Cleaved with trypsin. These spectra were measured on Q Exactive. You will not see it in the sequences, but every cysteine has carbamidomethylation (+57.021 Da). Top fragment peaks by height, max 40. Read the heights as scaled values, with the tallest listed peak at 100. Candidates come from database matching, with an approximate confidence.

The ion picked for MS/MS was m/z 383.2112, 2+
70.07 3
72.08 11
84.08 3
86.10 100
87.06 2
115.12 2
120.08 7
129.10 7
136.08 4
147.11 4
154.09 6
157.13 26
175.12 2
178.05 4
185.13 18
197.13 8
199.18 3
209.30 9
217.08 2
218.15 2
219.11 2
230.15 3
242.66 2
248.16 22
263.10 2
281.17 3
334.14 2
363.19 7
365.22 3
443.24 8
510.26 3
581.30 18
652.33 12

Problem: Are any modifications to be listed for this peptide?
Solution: Negative.

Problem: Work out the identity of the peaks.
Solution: {"y1 +K": 147.11, "y2 +T": 248.16, "y3 +D": 363.19, "y4 +F": 510.26, "y5 +A": 581.30, "y6 +A": 652.33, "b2 +LA": 185.13, "y1-H2O": 129.10, "y2-H2O": 230.15, "a2": 157.13, "DT internal": 217.08, "AF internal": 219.11, "FD internal": 263.10, "AFD internal": 334.14, "immonium K-NH3": 84.08, "immonium L/I": 86.10, "immonium F": 120.08}

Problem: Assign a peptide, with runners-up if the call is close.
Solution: LAAFDTK
Estimated confidence: 99%

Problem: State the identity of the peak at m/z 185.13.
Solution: m/z 185.13 corresponds to b2, i.e. the first 2 residues (LA), charge 1+.

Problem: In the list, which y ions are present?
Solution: y1, y2, y3, y4, y5 and y6.